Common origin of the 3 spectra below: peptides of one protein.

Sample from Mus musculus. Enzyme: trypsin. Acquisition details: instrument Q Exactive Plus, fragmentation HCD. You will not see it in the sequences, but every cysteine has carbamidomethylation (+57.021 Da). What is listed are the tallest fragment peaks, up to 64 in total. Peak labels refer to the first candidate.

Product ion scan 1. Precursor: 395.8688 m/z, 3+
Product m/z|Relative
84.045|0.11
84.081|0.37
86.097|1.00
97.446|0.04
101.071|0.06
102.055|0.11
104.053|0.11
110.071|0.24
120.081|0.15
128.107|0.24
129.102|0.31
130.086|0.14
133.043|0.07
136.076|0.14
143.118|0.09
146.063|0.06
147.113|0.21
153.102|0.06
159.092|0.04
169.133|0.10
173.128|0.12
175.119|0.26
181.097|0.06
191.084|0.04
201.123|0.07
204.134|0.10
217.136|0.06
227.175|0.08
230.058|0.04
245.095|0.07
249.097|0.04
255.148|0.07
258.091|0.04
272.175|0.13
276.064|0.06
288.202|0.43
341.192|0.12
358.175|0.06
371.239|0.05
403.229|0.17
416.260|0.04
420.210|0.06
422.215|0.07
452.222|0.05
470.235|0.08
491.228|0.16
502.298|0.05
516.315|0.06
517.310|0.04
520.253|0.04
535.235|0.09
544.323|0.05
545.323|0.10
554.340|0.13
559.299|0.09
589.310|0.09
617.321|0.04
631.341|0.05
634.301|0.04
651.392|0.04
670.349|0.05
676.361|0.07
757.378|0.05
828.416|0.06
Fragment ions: 147.113 [y1 +K], 204.134 [y2 +G], 341.192 [y3 +H], 470.235 [y4 +E], 670.349 [y6 +SL], 757.378 [y7 +S], 828.416 [y8 +A], 358.175 [b3 +LPM[Oxidation]], 520.253 [b10++], 129.102 [y1-H2O], 130.086 [y1-NH3], 452.222 [y4-H2O], 84.045 [Imm-E-H2O], 84.081 [Imm-K-NH3], 86.097 [Imm-L/I], 102.055 [Imm-E], 104.053 [Imm-M], 110.071 [Imm-H]
Leading candidate: LPM[Oxidation]ASSLEHGK - confident

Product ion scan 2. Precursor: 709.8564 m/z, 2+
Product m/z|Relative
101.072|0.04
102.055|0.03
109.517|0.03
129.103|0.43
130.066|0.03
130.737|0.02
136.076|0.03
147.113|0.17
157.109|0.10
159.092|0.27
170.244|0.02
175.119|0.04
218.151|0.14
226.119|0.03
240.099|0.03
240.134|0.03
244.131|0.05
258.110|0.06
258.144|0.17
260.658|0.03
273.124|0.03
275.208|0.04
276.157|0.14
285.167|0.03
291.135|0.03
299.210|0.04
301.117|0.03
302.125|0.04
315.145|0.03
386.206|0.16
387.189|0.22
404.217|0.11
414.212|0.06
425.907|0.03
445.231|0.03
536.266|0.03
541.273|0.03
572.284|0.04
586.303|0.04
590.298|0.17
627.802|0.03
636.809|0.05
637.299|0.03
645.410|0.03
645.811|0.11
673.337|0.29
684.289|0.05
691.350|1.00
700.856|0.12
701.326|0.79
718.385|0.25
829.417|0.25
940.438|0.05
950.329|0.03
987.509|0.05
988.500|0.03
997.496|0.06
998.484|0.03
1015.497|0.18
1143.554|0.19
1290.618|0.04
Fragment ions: 147.113 [y1 +K], 276.157 [y2 +E], 404.217 [y3 +Q], 590.298 [y4 +W], 718.385 [y5 +K], 285.167 [b2 +RQ], 414.212 [b3 +E], 586.303 [b5 +TA], 701.326 [b6 +D], 829.417 [b7 +K], 1015.497 [b8 +W], 1143.554 [b9 +Q], 572.284 [b9++], 636.809 [b10++ +E], 129.103 [y1-H2O], 258.144 [y2-H2O], 386.206 [y3-H2O], 387.189 [y3-NH3], 684.289 [b6-NH3], 997.496 [b8-H2O], 998.484 [b8-NH3], 627.802 [b10-H2O++], 987.509 [a8], 700.856 [p-H2O++], 240.099 [internal QE-H2O], 244.131 [internal DK], 258.110 [internal QE], 315.145 [internal WQ], 101.072 [Imm-Q], 102.055 [Imm-E], 159.092 [Imm-W]
Leading candidate: RQETADKWQEK - confident

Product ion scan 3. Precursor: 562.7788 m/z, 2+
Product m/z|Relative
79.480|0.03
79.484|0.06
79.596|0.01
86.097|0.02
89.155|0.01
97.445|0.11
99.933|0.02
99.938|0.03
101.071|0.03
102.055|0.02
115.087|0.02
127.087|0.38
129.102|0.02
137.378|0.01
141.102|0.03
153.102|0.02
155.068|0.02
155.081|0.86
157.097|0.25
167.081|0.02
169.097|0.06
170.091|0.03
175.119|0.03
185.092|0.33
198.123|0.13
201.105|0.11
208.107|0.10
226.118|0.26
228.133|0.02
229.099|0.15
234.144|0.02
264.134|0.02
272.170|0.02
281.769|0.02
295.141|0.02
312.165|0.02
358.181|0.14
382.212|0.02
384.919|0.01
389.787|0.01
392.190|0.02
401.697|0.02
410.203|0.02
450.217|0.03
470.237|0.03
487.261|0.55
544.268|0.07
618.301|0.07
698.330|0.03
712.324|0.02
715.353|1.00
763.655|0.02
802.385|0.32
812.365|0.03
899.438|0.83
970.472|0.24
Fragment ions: 175.119 [y1 +R], 487.261 [y4 +PQS], 618.301 [y5 +M], 715.353 [y6 +P], 358.181 [y6++], 802.385 [y7 +S], 401.697 [y7++], 899.438 [y8 +P], 970.472 [y9 +A], 155.081 [b2 +GP], 226.118 [b3 +A], 410.203 [b5 +PS], 470.237 [y4-NH3], 698.330 [y6-NH3], 208.107 [b3-H2O], 392.190 [b5-H2O], 127.087 [a2], 198.123 [a3], 141.102 [internal PA-CO], 157.097 [internal PS-CO], 167.081 [internal PS-H2O], 169.097 [internal PA], 185.092 [internal PS], 201.105 [internal PM-CO], 229.099 [internal PM], 101.071 [Imm-Q]
Leading candidate: GPAPSPMPQSR - confident

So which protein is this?
Spectrin beta chain (Sptbn2, Q68FG2).